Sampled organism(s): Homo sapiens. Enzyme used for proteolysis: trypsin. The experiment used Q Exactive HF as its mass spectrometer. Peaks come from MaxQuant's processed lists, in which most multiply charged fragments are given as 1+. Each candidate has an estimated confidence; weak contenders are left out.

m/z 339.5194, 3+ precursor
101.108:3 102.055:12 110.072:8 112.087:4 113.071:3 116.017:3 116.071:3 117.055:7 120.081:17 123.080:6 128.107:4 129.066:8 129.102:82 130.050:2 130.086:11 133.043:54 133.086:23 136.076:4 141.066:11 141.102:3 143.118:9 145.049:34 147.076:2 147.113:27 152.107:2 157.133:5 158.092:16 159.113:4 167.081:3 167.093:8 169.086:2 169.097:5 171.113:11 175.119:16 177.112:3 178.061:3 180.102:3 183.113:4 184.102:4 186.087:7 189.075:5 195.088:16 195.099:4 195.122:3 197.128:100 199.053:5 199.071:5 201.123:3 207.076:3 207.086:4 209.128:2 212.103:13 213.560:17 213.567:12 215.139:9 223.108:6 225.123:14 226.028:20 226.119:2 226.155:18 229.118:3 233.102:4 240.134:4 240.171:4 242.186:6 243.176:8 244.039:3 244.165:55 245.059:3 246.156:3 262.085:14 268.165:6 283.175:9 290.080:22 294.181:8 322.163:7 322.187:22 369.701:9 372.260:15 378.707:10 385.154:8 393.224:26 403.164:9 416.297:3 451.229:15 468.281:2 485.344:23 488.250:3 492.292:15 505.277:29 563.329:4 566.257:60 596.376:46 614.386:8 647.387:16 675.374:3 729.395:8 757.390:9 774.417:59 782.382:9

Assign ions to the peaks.
147.113 (y1); 244.165 (y2); 372.260 (y3); 485.344 (y4); 243.176 (y4^2); 614.386 (y5); 774.417 (y6); 403.164 (b3); 129.102 (y1-H2O); 130.086 (y1-NH3); 226.155 (y2-H2O); 596.376 (y5-H2O); 757.390 (y6-NH3); 378.707 (y6-H2O^2); 225.123 (b2-H2O); 385.154 (b3-H2O); 102.055 (a1); 215.139 (a2); 468.281 (ELKP internal); 101.108 (K immonium); 133.043 (C(cam) immonium)

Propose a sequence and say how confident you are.
ELC(cam)ELKPK 99%

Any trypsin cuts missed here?
No missed cleavages.

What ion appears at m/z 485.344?
Assignment for m/z 485.344: y4, i.e. the last 4 residues (LKPK), charge 1+.